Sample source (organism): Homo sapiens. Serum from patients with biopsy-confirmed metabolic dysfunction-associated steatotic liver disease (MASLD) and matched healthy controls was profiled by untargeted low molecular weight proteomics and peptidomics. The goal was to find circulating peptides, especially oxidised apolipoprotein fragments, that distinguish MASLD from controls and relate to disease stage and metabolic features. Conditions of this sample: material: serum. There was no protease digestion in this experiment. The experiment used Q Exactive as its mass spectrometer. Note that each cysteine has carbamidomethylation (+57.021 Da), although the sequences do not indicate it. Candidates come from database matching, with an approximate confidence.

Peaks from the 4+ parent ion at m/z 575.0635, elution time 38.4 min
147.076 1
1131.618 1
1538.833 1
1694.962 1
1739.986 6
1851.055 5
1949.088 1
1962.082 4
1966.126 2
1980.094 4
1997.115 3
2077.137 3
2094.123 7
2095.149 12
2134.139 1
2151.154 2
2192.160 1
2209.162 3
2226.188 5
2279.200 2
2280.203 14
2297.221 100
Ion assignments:
147.076	y2+
1966.126	y18+
2095.149	y19+
1538.833	b13+
1851.055	b16+
1980.094	b17+
2094.123	b18+
2151.154	b19+
1949.088	y18-NH3+
2192.160	y20-H2O+
1962.082	b17-H2O+
2134.139	b19-NH3+
2297.221	precursor+
Possible peptides:
- SDELRQRLAARLEALKENGGA - good, 90%
Mods: none; Formula: C95H165N33O33; Calculated mass: 2296.2248 Da; Precursor error: +0.1 ppm; Explained intensity: 79%; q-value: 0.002; Source protein: Apolipoprotein A-I (APOA1, P02647); Residues: 191-211; Organism: Homo sapiens; Observed mass: 2296.225 Da; Stretches of unproven order: S1-D2, L4-E13, A14-K16, G20-A21